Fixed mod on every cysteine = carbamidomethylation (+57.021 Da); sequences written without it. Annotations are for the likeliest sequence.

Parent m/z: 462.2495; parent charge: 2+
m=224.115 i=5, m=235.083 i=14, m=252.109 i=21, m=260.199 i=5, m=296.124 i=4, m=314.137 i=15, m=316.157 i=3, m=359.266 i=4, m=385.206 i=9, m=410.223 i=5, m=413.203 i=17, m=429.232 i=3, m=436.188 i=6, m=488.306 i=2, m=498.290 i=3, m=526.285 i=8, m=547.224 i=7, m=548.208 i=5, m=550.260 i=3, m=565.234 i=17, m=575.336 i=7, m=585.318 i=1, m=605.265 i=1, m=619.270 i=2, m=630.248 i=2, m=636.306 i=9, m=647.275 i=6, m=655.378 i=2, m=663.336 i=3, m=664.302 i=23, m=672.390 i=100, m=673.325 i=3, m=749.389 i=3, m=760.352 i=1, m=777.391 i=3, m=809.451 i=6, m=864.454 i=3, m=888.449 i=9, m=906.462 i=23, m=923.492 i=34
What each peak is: y_2 (260.20), y_3 (359.27), y_4 (488.31), y_5 (575.34), y_6 (672.39), y_7 (809.45), b_2 (252.11), b_4 (436.19), b_5 (565.23), b_6 (664.30), b_7 (777.39), y_6-NH3 (655.38), b_2-NH3 (235.08), b_5-H2O (547.22), b_5-NH3 (548.21), b_6-NH3 (647.28), b_7-NH3 (760.35), a_2 (224.12), a_6 (636.31), a_7 (749.39), parent (923.49), int PSEV (413.20), int SEVL (429.23), int PSEVL (526.29)
Potential peptides:
#1 NHPSEVLK, secure
Monoisotopic mass: 922.4872 Da | Mass error: -3.0 ppm | Share of listed intensity explained: 78% | Backbone bonds with an ion: 7 of 7 | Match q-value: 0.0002 | Peptide ends: one end was not made by the enzyme | Residues whose order the peaks leave open: none

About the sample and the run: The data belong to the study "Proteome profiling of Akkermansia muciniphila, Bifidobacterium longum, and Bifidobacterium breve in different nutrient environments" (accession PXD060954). The origin of the sample is Akkermansia muciniphila ATCC BAA-835. Sample details: strain: ATCC BAA-835; treatment: monoculture; medium: BHI base medium; material: cell pellet; time: 24 h. The protease here was trypsin. The spectra were recorded on timsTOF Pro.